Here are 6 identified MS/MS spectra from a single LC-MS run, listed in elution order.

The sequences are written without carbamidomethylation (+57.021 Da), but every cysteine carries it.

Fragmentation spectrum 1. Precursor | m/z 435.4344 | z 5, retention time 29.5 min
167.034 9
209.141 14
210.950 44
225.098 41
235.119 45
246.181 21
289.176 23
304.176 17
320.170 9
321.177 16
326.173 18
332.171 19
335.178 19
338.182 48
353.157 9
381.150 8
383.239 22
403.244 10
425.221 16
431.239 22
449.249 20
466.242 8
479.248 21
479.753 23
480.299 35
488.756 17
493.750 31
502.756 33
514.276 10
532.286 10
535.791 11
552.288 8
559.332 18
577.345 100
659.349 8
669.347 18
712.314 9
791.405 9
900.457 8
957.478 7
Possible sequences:
#1 HSLPPHPTHVLGEGHPPHVK: 99%
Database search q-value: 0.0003 | Taxon: Salmo salar | Observed mass: 2172.136 Da | Stretches of unproven order: H1-S2, P7-H9, E13-H15, V19-K20
Interpreted peaks:
* 225.098 = b2
* 235.119 = int(PH)
* 246.181 = y2
* 289.176 = y5(2+)
* 320.170 = b3-H2O
* 326.173 = b6-H2O(2+)
* 332.171 = int(PPH)
* 335.178 = b6(2+)
* 338.182 = b3
* 381.150 = int(GEGH)
* 383.239 = y3
* 425.221 = b8-H2O(2+)
* 431.239 = int(PPHV)
* 479.248 = y9(2+)
* 479.753 = y9(2+) isotope
* 493.750 = b9-H2O(2+)
* 502.756 = b9(2+)
* 514.276 = b5-H2O
* 532.286 = b5
* 535.791 = y10(2+)
* 552.288 = b10(2+)
* 577.345 = y5
* 669.347 = b6
* 900.457 = y8
* 957.478 = y9

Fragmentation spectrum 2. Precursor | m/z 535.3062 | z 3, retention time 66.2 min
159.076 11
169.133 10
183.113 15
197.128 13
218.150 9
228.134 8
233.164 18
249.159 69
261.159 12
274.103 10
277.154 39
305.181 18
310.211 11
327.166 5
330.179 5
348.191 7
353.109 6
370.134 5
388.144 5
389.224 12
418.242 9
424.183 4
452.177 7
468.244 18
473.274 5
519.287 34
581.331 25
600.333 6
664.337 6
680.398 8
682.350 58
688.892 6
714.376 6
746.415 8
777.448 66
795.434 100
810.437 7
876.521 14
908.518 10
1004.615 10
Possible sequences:
#1 LNGDTVKVPVLYSAK: 99%
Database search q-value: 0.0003 | Observed mass: 1602.897 Da | Stretches of unproven order: L1-N2, G3-V6, A14-K15
Interpreted peaks:
* 218.150 = y2
* 228.134 = b2
* 274.103 = int(GDT)
* 305.181 = y3
* 310.211 = int(PVL)
* 388.144 = int(NGDT)
* 389.224 = y7(2+)
* 468.244 = y4
* 473.274 = int(PVLY)
* 581.331 = y5
* 680.398 = y6
* 688.892 = y13(2+)
* 777.448 = y7
* 810.437 = b8-NH3
* 876.521 = y8
* 1004.615 = y9
Probable co-eluting peptide: YLLYTSVGR, charge 2, m/z 536.29; its peaks: b2 277.154, y4 418.242, y5 519.287, y6 682.350, y7 795.434, y8 908.518

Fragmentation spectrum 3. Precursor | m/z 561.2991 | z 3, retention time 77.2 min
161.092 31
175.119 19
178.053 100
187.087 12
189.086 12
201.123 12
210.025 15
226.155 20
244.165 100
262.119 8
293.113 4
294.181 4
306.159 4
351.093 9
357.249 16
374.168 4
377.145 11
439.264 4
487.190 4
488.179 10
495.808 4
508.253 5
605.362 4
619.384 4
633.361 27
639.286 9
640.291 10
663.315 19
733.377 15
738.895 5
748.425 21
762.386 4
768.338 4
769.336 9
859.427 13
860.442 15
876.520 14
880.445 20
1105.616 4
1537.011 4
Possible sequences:
#1 TSQNFDIKEYVLPK: 90%
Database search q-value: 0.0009 | Observed mass: 1680.875 Da | Stretches of unproven order: T1-S2, Q3-I7, Y10-V11, P13-K14
Interpreted peaks:
* 161.092 = a2
* 189.086 = b2
* 226.155 = y2-H2O
* 244.165 = y2
* 357.249 = y3
* 377.145 = int(NFD)
* 619.384 = y5
* 663.315 = b11(2+)
* 738.895 = y12-NH3(2+)
* 748.425 = y6
* 876.520 = y7

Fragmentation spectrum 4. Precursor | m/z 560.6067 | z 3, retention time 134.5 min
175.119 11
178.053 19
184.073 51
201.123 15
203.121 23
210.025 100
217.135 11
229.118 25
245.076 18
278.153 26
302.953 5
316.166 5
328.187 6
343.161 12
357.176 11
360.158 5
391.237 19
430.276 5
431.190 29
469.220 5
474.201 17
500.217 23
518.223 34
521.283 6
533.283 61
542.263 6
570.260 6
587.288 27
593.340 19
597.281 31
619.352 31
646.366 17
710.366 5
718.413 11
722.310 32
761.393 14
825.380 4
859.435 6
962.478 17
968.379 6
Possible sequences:
#1 MVENIMDEVVEIMK: 99%
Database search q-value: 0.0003 | Taxon: Salmo salar | Observed mass: 1678.798 Da | Stretches of unproven order: M1-E3, D7-E8, V10-E11, M13-K14
Interpreted peaks:
* 203.121 = a2
* 278.153 = y2
* 328.187 = int(EVV)
* 343.161 = int(VEN)
* 357.176 = int(ENI)
* 360.158 = b3
* 391.237 = y3
* 474.201 = b4
* 570.260 = b5-NH3
* 587.288 = b5
* 619.352 = y5
* 718.413 = y6
* 962.478 = y8

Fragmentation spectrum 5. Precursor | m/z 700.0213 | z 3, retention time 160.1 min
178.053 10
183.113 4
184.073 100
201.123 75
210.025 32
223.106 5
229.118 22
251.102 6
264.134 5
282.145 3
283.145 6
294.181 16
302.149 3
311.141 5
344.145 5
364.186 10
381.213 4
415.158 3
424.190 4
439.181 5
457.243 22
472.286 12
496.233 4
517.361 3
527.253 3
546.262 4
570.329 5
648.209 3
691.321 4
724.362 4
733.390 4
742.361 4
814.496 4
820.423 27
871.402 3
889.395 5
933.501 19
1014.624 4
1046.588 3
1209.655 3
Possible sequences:
#1 DLDPTTVM(+15.99)YLLSYIYFK: 99%
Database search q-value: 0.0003 | Observed mass: 2097.042 Da | Stretches of unproven order: D1-L2, P4-V7, F16-K17
Interpreted peaks:
* 201.123 = a2
* 223.106 = int(SY-CO)
* 229.118 = b2
* 251.102 = int(SY)
* 294.181 = y2
* 344.145 = b3
* 364.186 = int(LSY)
* 424.190 = int(M(+15.99)YL)
* 457.243 = y3
* 527.253 = int(SYIY)
* 546.262 = int(PTTVM(+15.99))
* 570.329 = y4
* 733.390 = y5
* 742.361 = b7
* 820.423 = y6
* 889.395 = b8
* 933.501 = y7
* 1046.588 = y8
* 1209.655 = y9

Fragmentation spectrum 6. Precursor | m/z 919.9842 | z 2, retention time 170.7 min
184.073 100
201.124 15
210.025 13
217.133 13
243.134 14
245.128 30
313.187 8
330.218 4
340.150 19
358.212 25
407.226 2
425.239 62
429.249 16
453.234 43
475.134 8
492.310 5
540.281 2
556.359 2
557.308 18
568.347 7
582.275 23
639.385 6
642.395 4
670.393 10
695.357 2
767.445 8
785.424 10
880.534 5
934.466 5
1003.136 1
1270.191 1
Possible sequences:
#1 (-17.03)-QIDIEIPIPFIAQLDM: 90%
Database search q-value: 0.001 | Taxon: Salmo salar | Observed mass: 1837.954 Da | Stretches of unproven order: Q1-D3, P7-I8, P9-M16
Interpreted peaks:
* 340.150 = b3
* 425.239 = a4
* 453.234 = b4
* 582.275 = b5
* 695.357 = b6
* 934.466 = y8

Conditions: The sample material stems from Salmo salar. Recorded for this sample: material: blood plasma. The digest was prepared with trypsin. Tandem mass spectra were obtained on Q Exactive.